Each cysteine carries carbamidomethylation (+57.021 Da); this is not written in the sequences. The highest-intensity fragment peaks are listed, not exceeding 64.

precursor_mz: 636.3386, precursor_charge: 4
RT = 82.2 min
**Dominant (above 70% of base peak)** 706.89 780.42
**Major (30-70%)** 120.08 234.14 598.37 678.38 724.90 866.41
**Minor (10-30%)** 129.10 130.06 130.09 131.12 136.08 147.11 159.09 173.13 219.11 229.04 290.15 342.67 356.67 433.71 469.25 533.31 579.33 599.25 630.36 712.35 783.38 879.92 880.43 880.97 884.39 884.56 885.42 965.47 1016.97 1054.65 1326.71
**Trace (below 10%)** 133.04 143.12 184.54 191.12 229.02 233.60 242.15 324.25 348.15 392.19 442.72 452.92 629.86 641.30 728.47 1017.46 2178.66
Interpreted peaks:
* 147.11 = y1
* 234.14 = y2
* 579.33 = y10(2+)
* 629.86 = y11(2+)
* 678.38 = y12(2+)
* 706.89 = y13(2+)
* 780.42 = y14(2+)
* 348.15 = b3
* 599.25 = b5
* 712.35 = b6
* 356.67 = b6(2+)
* 783.38 = b7
* 392.19 = b7(2+)
* 442.72 = b8(2+)
* 129.10 = y1-18
* 130.09 = y1-17
* 866.41 = b8-18
* 433.71 = b8-18(2+)
* 120.08 = immonium F
* 630.36 = y11(2+) M+1
Potential peptides:
#1 M[+15.9949]SLHNLATVFGPTLLRPSEVESK [very high, 99%]
PTMs: oxidation on M1
Calculated mass: 2541.3261 Da
Precursor error: -0.3 ppm
Bond coverage: 12 of 22

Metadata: The sample under study is from Homo sapiens. Experimental condition: material: frontal cortex; clinical group: Alzheimer's disease. The enzyme used for digestion was trypsin. Fragmentation was carried out by HCD, with Orbitrap Eclipse as the instrument.